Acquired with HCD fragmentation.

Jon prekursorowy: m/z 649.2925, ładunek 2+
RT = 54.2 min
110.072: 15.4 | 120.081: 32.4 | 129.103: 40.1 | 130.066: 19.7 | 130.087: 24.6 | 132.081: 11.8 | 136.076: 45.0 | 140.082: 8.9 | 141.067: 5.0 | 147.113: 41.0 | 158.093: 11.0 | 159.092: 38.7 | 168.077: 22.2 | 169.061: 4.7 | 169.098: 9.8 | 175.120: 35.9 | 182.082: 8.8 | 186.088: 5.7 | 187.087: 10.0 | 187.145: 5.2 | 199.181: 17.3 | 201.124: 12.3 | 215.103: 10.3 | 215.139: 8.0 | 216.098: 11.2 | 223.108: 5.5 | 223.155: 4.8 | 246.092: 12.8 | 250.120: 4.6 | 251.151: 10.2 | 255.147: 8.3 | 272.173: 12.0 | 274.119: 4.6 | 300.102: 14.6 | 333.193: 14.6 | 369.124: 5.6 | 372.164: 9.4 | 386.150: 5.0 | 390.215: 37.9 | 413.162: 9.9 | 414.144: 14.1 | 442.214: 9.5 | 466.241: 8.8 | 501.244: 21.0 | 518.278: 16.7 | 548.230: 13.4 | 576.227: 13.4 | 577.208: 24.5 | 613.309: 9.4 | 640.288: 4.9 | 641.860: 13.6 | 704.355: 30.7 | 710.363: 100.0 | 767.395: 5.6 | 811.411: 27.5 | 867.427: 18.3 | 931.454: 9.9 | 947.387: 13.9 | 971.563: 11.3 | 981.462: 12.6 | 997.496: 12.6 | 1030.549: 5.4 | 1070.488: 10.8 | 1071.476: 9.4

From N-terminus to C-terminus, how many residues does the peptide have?
Length: 10 residues.

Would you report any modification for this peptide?
No modifications to list.

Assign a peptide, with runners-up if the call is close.
QGMNYWQGWK
Estimated confidence: 0.99

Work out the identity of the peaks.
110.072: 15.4 unassigned | 120.081: 32.4 unassigned | 129.103: 40.1 y1-H2O+ | 130.066: 19.7 unassigned | 130.087: 24.6 y1-NH3+ | 132.081: 11.8 unassigned | 136.076: 45.0 imm(Y) | 140.082: 8.9 unassigned | 141.067: 5.0 unassigned | 147.113: 41.0 y1+ | 158.093: 11.0 a2+ | 159.092: 38.7 imm(W) | 168.077: 22.2 b2-H2O+ | 169.061: 4.7 b2-NH3+ | 169.098: 9.8 unassigned | 175.120: 35.9 unassigned | 182.082: 8.8 unassigned | 186.088: 5.7 b2+ | 187.087: 10.0 unassigned | 187.145: 5.2 unassigned | 199.181: 17.3 unassigned | 201.124: 12.3 unassigned | 215.103: 10.3 unassigned | 215.139: 8.0 unassigned | 216.098: 11.2 unassigned | 223.108: 5.5 unassigned | 223.155: 4.8 unassigned | 246.092: 12.8 int. MN | 250.120: 4.6 unassigned | 251.151: 10.2 unassigned | 255.147: 8.3 unassigned | 272.173: 12.0 unassigned | 274.119: 4.6 unassigned | 300.102: 14.6 b3-NH3+ | 333.193: 14.6 y2+ | 369.124: 5.6 unassigned | 372.164: 9.4 unassigned | 386.150: 5.0 unassigned | 390.215: 37.9 y3+ | 413.162: 9.9 b4-H2O+ | 414.144: 14.1 b4-NH3+ | 442.214: 9.5 unassigned | 466.241: 8.8 unassigned | 501.244: 21.0 y4-NH3+ | 518.278: 16.7 y4+ | 548.230: 13.4 unassigned | 576.227: 13.4 b5-H2O+ | 577.208: 24.5 b5-NH3+ | 613.309: 9.4 unassigned | 640.288: 4.9 p-H2O++ | 641.860: 13.6 unassigned | 704.355: 30.7 y5+ | 710.363: 100.0 unassigned | 767.395: 5.6 unassigned | 811.411: 27.5 unassigned | 867.427: 18.3 y6+ | 931.454: 9.9 unassigned | 947.387: 13.9 b8-H2O+ | 971.563: 11.3 unassigned | 981.462: 12.6 y7+ | 997.496: 12.6 unassigned | 1030.549: 5.4 unassigned | 1070.488: 10.8 unassigned | 1071.476: 9.4 unassigned